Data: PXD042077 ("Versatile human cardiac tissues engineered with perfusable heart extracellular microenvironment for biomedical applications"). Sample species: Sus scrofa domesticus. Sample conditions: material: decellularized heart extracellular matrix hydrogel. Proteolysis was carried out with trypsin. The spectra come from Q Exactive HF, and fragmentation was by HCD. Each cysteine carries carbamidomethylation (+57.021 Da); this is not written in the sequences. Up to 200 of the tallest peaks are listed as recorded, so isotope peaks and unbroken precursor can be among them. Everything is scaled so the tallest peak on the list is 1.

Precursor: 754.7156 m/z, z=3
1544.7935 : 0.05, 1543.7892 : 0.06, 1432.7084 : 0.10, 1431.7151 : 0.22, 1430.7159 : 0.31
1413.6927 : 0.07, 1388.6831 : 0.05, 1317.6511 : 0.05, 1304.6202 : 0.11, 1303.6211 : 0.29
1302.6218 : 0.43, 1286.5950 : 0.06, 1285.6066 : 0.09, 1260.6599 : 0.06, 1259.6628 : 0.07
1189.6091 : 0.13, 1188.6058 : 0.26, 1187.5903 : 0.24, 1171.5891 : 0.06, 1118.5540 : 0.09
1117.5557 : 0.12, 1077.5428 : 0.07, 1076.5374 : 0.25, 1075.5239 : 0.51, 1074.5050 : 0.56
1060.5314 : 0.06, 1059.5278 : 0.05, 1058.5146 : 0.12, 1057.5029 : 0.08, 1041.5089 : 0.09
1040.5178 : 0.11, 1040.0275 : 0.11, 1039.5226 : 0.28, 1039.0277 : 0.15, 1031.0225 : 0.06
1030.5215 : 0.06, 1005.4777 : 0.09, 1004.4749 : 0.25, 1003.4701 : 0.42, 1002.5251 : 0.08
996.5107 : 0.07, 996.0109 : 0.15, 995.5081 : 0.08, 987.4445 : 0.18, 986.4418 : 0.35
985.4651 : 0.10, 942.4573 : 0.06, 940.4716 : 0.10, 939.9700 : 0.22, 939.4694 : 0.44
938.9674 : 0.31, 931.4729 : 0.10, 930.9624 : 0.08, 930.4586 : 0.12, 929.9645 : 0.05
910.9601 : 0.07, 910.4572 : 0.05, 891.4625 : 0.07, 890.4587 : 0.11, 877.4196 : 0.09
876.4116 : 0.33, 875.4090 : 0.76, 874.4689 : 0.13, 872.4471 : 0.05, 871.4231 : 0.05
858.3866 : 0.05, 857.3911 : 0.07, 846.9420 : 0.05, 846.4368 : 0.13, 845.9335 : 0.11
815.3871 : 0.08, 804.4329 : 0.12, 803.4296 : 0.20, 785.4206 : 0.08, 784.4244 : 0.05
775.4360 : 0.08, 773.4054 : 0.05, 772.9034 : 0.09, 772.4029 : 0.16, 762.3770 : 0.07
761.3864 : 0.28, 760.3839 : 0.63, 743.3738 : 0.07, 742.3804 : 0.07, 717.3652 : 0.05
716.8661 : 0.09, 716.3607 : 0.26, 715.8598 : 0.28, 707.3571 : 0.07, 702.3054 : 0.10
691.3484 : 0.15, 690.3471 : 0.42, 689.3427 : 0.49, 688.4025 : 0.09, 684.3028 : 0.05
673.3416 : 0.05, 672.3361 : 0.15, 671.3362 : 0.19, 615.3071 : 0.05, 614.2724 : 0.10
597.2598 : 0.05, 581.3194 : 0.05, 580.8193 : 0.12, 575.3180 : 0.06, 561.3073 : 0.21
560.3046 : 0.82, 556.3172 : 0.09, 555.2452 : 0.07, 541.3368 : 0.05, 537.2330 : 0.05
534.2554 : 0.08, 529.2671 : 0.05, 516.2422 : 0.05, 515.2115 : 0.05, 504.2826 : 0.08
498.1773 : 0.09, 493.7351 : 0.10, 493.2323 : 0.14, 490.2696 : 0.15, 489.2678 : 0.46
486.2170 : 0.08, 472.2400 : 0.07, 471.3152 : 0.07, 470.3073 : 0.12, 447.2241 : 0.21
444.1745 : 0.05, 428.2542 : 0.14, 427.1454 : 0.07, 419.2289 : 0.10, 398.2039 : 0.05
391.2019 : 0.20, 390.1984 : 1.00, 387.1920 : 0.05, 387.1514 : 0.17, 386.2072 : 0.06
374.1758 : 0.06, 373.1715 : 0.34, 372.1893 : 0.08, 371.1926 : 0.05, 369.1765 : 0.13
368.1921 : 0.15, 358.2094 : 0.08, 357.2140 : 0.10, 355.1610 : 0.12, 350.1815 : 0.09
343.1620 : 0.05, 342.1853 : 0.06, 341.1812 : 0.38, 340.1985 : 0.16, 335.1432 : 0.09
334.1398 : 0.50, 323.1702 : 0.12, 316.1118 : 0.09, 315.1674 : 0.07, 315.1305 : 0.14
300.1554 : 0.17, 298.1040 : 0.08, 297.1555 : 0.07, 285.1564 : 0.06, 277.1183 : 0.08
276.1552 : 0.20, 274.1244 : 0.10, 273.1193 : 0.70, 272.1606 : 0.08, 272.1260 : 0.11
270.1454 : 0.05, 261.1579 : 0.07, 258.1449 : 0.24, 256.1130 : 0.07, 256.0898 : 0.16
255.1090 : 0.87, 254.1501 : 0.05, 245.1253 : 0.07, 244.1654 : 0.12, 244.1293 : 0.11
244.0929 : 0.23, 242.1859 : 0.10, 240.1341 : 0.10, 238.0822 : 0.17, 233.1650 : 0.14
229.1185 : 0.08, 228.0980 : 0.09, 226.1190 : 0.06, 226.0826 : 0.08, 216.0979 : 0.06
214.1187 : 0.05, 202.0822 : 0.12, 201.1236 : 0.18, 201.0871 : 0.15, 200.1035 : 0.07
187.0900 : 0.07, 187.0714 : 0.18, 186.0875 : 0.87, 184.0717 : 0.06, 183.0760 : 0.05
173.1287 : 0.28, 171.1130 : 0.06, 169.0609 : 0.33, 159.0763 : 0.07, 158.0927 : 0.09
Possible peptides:
  ANSLGEFIKDLAQDAEAVNEK [0.99]
Chemical formula: C97H156N26O36
Monoisotopic mass: 2261.1176 Da
Explained intensity: 77%
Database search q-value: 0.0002
Measured neutral mass: 2261.125 Da
Peak assignments: y2 (276.1552); y3 (390.1984); y4 (489.2678); y5 (560.3046); y6 (689.3427); y7 (760.3839); y8 (875.4090); y9 (1003.4701); y10 (1074.5050); y11 (1187.5903); y12 (1302.6218); y13 (1430.7159); y13++ (715.8598); y14 (1543.7892); y14++ (772.4029); y15++ (845.9335); y16++ (910.4572); y17++ (938.9674); y18++ (995.5081); y19++ (1039.0277); b2 (186.0875); b3 (273.1193); b4 (386.2072); b12 (1259.6628); b20++ (1058.5146); y2-H2O (258.1449); y3-H2O (372.1893); y3-NH3 (373.1715); y4-NH3 (472.2400); y6-H2O (671.3362); y7-H2O (742.3804); y9-H2O (985.4651); y9-NH3 (986.4418); y9-H2O++ (493.2323); y13-NH3 (1413.6927); y17-H2O++ (929.9645); y17-NH3++ (930.4586); y19-NH3++ (1030.5215); b2-NH3 (169.0609); b3-H2O (255.1090); b3-NH3 (256.0898); b4-H2O (368.1921); b4-NH3 (369.1765); b6-NH3 (555.2452); b7-NH3 (702.3054); b8-NH3 (815.3871); b10-H2O++ (529.2671); b11-NH3 (1171.5891); a2 (158.0927); a3 (245.1253); a4 (358.2094); int(GE-CO) (159.0763); int(LG) (171.1130); int(SL-CO) (173.1287); int(AE-H2O) (183.0760); int(NS-H2O) (184.0717); int(GE) (187.0714); int(AQ) (200.1035); int(AE) (201.0871); int(SL) (201.1236); int(NS) (202.0822); int(VN) (214.1187); int(QD-CO) (216.0979); int(DL) (229.1185); int(FI-CO) (233.1650); int(IK) (242.1859); int(QD) (244.0929); int(KD) (244.1293); int(FI) (261.1579); int(AEA) (272.1260); int(EF) (277.1183); int(AVN) (285.1564); int(NSL-H2O) (297.1555); int(DAE-H2O) (298.1040); int(LGE) (300.1554); int(AQD) (315.1305); int(NSL) (315.1674); int(DAE) (316.1118); int(GEF) (334.1398); int(VNE) (343.1620); int(IKD) (357.2140); int(AEAV) (371.1926); int(DAEA) (387.1514); int(QDAE) (444.1745); int(LGEF) (447.2241); int(FIKD) (504.2826); b2 13C (187.0900); b3-H2O 13C (256.1130); b3 13C (274.1244); int(GEF) 13C (335.1432); y3-NH3 13C (374.1758); y3 13C (391.2019); y4 13C (490.2696); y9-H2O++ 13C (493.7351); y5 13C (561.3073); y6-H2O 13C (672.3361); y6-H2O 13C2 (673.3416); y6 13C (690.3471); y6 13C2 (691.3484); y13++ 13C (716.3607); y13++ 13C2 (716.8661); y13++ 13C3 (717.3652); y7 13C (761.3864); y14++ 13C (772.9034); y14++ 13C2 (773.4054); y15++ 13C (846.4368); y15++ 13C2 (846.9420); y8 13C (876.4116); y8 13C2 (877.4196); y16++ 13C (910.9601); y17-NH3++ 13C (930.9624); y17++ 13C (939.4694); y17++ 13C2 (939.9700); y17++ 13C3 (940.4716); y9-NH3 13C (987.4445); y18++ 13C (996.0109); y18++ 13C2 (996.5107); y9 13C (1004.4749); y9 13C2 (1005.4777); y19-NH3++ 13C (1031.0225); y19++ 13C (1039.5226); y19++ 13C2 (1040.0275); b12 13C (1260.6599); y12 13C (1303.6211); y12 13C2 (1304.6202); y13 13C (1431.7151); y13 13C2 (1432.7084); y14 13C (1544.7935)